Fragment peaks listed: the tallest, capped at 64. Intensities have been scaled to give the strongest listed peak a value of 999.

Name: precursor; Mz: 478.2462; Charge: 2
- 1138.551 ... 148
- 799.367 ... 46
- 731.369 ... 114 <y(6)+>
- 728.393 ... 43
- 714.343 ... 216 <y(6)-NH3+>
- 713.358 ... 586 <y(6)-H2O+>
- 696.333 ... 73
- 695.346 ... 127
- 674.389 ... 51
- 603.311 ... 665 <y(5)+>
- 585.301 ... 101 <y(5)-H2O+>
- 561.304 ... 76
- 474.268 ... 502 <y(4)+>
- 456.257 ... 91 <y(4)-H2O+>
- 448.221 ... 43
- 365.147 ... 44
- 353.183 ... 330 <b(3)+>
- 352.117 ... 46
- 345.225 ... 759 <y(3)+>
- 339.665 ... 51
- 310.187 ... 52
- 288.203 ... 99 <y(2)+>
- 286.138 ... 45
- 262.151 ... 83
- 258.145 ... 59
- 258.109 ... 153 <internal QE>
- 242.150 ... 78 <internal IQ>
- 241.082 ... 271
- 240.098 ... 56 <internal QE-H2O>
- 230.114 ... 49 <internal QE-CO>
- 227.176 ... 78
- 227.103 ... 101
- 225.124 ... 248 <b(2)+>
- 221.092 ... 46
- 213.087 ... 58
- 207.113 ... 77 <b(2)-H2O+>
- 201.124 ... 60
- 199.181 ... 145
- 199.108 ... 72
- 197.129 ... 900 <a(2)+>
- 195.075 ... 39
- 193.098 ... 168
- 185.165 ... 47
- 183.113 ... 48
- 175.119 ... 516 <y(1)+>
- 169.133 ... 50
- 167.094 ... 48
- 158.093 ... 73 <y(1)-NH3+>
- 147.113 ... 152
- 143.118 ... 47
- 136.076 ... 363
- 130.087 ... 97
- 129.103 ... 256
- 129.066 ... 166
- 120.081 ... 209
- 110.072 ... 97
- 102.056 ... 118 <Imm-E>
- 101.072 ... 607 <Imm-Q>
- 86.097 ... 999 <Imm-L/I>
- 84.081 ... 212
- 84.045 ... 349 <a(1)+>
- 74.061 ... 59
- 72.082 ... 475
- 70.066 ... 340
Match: (-17.03)-QIQEEGLR
Confidence: 0.99
Formula: C40H66N12O15
Calculated monoisotopic mass: 954.4771 Da
Precursor mass error: +0.8 ppm
Explained intensity: 62%
Backbone bonds with an ion: 6 of 7
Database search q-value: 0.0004
Protein match: Eukaryotic translation initiation factor 3 subunit C (NIP1, A0A8S8ZJD4)
Residues: 725-732
Residues the ladder does not order: Q1-I2

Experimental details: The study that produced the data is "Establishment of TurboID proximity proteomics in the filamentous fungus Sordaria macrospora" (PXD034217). The sample under study is from Sordaria macrospora. The sample: material: mycelium; medium: Sordaria Westergaard's medium with 50 nM biotin and 40 mg/L arginine; time: 4 days growth; treatment: biotin boost 10 µM, 30 min; extract: biotin affinity purification (Strep-Tactin). enzyme=trypsin. These spectra were measured on Q Exactive HF. Multiply charged fragments may be listed at their singly charged m/z, since the data were charge-deconvoluted.